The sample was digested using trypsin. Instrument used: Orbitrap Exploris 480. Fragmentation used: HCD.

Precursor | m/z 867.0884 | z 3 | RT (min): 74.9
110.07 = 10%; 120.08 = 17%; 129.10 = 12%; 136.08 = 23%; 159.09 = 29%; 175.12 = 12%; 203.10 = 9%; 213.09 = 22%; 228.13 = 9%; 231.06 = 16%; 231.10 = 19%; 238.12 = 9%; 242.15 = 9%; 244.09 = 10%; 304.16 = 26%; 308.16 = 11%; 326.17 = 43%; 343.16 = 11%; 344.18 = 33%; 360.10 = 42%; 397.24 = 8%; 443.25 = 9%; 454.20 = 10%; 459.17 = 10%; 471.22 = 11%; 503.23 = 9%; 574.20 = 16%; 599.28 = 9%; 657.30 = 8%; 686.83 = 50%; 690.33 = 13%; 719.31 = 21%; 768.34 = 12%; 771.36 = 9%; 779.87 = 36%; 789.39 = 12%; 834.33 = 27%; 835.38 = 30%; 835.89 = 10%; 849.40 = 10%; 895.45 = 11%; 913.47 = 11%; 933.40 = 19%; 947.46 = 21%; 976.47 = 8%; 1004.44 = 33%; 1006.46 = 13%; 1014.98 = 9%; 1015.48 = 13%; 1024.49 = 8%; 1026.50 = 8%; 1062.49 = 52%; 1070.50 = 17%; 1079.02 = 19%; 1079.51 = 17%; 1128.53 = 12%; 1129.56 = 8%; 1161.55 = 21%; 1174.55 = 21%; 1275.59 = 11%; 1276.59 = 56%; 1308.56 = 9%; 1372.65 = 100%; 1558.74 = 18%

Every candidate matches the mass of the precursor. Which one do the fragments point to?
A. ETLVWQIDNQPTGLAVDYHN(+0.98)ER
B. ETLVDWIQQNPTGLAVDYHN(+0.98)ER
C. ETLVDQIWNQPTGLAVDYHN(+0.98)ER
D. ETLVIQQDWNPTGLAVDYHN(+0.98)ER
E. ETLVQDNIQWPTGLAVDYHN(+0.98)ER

Answer: E

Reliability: 98%
Peak labels: 1372.65 -> y12; 686.83 -> y12 2+; 326.17 -> b3-H2O; 779.87 -> y13 2+; 1004.44 -> y8; 344.18 -> b3; 835.38 -> y14-NH3 2+; 159.09 -> Imm-W; 834.33 -> y6; 304.16 -> y2; 136.08 -> Imm-Y; 213.09 -> b2-H2O; 719.31 -> y5; 1174.55 -> y10; 1079.02 -> y18 2+; 933.40 -> y7; 231.10 -> b2; 1558.74 -> y13; 1070.50 -> y18-NH3 2+; 1015.48 -> y17 2+ M+1; 1006.46 -> y17-NH3 2+; 175.12 -> y1; 1128.53 -> y19 2+; 1275.59 -> y11; 471.22 -> internal QDNI; 895.45 -> b8-H2O; 343.16 -> internal VQD; 913.47 -> b8; 244.09 -> internal QD; 110.07 -> Imm-H; 242.15 -> internal IQ; 228.13 -> internal VQ; 1014.98 -> y17 2+; 203.10 -> a2; 443.25 -> b4; 771.36 -> y13-NH3 2+; 1024.49 -> b9-NH3